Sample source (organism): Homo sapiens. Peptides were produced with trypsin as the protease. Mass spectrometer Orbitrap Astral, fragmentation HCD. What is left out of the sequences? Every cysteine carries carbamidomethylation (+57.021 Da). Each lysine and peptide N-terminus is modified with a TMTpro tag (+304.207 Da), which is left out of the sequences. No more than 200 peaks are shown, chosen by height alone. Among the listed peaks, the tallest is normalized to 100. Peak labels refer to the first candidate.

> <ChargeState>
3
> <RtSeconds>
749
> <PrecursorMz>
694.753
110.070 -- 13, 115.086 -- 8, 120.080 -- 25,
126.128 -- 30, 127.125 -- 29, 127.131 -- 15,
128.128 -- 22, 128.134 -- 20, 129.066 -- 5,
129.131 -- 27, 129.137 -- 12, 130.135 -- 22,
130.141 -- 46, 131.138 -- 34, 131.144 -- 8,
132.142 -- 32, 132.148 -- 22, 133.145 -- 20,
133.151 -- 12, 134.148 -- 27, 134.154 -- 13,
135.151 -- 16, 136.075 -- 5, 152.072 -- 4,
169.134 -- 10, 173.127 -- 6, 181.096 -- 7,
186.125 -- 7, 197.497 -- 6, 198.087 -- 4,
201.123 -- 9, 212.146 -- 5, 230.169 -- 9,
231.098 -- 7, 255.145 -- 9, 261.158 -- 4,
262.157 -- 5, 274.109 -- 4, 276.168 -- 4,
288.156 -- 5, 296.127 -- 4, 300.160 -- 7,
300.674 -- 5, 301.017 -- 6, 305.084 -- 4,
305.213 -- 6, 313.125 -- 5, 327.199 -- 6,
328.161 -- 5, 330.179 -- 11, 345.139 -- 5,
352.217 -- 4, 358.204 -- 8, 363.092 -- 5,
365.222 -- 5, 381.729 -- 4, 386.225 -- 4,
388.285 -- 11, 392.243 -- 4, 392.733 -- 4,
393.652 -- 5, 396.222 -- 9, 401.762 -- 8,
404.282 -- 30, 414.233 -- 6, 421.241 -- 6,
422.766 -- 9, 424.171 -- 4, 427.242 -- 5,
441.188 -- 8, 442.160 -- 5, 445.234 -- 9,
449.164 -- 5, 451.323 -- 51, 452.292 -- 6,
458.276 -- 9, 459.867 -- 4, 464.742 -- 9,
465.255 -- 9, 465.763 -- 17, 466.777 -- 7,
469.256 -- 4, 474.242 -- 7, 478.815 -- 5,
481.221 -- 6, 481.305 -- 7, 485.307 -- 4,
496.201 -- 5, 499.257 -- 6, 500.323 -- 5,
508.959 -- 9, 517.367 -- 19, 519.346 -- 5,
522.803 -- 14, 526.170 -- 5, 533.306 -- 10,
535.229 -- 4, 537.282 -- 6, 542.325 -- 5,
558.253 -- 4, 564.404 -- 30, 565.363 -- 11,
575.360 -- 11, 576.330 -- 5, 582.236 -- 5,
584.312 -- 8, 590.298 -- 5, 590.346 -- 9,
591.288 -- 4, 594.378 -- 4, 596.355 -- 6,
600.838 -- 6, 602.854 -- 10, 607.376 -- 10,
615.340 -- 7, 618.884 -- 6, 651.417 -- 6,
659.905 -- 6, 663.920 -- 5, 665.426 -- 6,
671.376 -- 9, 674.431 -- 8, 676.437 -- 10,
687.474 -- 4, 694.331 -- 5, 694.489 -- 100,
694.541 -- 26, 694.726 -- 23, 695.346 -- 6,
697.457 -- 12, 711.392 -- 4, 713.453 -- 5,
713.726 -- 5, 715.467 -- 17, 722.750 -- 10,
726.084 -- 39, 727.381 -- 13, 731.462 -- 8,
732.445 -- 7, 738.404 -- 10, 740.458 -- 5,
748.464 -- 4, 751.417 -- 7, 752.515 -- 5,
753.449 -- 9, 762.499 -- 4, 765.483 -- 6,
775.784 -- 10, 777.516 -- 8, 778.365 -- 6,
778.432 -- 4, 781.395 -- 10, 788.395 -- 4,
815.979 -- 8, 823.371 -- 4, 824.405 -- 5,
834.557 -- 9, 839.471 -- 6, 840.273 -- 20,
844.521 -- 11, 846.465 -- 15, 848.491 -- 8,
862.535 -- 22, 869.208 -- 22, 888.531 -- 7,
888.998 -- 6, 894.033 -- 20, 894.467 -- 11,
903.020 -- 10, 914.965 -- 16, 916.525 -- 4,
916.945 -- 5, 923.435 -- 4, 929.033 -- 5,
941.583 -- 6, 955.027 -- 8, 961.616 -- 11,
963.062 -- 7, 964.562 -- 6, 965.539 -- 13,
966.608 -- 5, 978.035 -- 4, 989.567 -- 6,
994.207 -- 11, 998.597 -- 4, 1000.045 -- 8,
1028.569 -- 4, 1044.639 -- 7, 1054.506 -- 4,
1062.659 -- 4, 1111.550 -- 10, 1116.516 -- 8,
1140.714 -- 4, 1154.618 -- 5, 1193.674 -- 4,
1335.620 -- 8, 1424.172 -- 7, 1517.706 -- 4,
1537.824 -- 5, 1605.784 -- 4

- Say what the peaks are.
  451.323 y1 +K | 564.404 y2 +I | 777.516 y4 +NV | 404.282 b1 +V | 517.367 b2 +I | 715.467 b4 +PT | 862.535 b5 +F | 1062.659 b7 +VT | 697.457 b4-18 | 844.521 b5-18 | 1044.639 b7-18 | 687.474 a4 | 328.161 int(NNV) | 345.139 int(TEN) | 120.080 Imm-F | 305.213 cleaved tag | 126.128 reporter ion | 127.125 reporter ion | 127.131 reporter ion | 128.128 reporter ion | 128.134 reporter ion | 129.131 reporter ion | 129.137 reporter ion | 130.135 reporter ion | 130.141 reporter ion | 131.138 reporter ion | 131.144 reporter ion | 132.142 reporter ion | 132.148 reporter ion | 133.145 reporter ion | 133.151 reporter ion | 134.148 reporter ion | 134.154 reporter ion | 135.151 reporter ion

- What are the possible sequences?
  VIPTFVTENNVIK (prob. 99%)